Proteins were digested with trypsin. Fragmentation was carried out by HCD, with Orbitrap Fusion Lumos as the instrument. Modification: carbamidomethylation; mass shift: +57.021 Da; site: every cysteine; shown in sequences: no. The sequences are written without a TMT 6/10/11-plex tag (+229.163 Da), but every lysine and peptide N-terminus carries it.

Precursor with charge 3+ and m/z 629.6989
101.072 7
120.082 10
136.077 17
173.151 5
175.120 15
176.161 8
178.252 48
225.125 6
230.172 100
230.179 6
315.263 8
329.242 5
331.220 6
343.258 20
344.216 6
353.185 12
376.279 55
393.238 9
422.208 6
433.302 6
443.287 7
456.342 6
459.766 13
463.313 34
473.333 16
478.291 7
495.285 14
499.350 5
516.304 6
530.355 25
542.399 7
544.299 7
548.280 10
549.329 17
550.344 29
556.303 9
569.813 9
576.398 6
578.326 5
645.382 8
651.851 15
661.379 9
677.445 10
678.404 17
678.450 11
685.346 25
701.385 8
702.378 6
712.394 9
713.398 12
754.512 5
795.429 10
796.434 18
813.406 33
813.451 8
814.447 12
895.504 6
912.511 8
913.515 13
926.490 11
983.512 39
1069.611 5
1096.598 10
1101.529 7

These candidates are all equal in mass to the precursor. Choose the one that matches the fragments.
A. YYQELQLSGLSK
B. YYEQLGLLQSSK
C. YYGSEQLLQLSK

Select B (YYEQLGLLQSSK). The matched b and y ions number 7 for A, 11 for B and 5 for C.

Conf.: confident, 99%
Identified fragments: 230.172 intact tag, 376.279 y1, 983.512 b6, 463.313 y2, 813.406 b4, 550.344 y3, 685.346 b3, 136.077 immonium Y, 678.404 y4, 926.490 b5, 1096.598 b7, 661.379 y4-NH3, 556.303 b2, 393.238 b1, 101.072 immonium Q